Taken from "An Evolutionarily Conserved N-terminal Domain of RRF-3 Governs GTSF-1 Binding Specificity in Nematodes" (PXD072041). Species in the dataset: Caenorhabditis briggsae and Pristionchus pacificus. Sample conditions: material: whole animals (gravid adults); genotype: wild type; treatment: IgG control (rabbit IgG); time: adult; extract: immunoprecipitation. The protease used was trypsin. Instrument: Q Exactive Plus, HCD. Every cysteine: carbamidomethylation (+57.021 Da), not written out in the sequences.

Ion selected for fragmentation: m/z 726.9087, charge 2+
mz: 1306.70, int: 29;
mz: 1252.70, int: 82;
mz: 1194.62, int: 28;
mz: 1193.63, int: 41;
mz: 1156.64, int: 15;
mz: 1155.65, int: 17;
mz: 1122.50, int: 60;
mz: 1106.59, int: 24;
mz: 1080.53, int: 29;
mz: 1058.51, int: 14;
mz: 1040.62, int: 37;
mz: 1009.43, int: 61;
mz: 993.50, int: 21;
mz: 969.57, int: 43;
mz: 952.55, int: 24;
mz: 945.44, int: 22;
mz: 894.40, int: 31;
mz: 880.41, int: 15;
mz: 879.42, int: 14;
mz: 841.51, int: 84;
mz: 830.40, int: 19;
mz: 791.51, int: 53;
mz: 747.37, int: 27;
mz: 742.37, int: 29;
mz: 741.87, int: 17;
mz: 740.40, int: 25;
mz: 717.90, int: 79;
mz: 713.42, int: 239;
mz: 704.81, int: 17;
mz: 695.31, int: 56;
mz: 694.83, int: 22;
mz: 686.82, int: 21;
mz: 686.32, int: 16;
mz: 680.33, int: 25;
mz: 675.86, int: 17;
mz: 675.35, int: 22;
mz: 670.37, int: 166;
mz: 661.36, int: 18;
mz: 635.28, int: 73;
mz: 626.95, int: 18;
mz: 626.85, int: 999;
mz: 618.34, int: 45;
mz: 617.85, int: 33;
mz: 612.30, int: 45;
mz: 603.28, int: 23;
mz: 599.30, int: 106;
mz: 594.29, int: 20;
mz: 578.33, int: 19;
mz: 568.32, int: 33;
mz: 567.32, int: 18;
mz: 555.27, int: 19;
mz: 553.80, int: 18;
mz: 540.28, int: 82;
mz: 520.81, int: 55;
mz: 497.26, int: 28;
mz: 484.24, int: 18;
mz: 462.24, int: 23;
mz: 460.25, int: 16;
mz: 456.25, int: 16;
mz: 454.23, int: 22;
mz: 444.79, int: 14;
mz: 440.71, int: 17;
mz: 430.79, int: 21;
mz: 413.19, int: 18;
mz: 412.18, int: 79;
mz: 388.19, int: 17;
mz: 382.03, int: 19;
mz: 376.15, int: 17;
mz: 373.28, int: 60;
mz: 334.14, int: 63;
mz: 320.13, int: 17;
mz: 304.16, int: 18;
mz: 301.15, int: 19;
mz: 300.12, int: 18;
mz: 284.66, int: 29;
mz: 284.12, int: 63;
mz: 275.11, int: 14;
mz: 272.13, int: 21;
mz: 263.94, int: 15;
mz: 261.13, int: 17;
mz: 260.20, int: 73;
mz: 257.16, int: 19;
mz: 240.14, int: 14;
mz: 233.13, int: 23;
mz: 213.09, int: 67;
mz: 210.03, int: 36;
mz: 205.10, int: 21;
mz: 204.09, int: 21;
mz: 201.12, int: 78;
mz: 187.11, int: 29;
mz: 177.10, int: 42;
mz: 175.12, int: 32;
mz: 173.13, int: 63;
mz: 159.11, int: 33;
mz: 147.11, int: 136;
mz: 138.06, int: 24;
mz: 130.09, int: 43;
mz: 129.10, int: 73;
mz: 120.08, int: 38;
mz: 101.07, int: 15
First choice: LSPDAQKPAGDIIK
Match probability: 99%
Formula: C64H109N17O21
Monoisotopic mass: 1451.7984 Da
Explained intensity: 65%
Bond coverage: 10 of 13
Precursor neutral mass: 1451.803 Da
Order taken from the database: P8-D11
Identified fragments:
* 101.07 = imm Q
* 129.10 = y1-H2O
* 130.09 = y1-NH3
* 147.11 = y1
* 173.13 = a2
* 201.12 = b2
* 213.09 = int. PD
* 257.16 = int. QK
* 260.20 = y2
* 284.12 = int. PDA
* 300.12 = int. SPD
* 373.28 = y3
* 412.18 = int. PDAQ
* 454.23 = int. PAGDI
* 456.25 = a5
* 484.24 = b5
* 520.81 = y10++
* 540.28 = int. PDAQK
* 567.32 = int. PAGDII
* 578.33 = y11++
* 594.29 = b6-H2O
* 612.30 = b6
* 617.85 = y12-H2O++
* 618.34 = y12-NH3++
* 626.85 = y12++
* 661.36 = y13-H2O++
* 670.37 = y13++
* 713.42 = y7
* 717.90 = p-H2O++
* 740.40 = b7
* 841.51 = y8
* 952.55 = y9-NH3
* 969.57 = y9
* 1040.62 = y10
* 1080.53 = b11
* 1193.63 = b12
* 1252.70 = y12
* 1306.70 = b13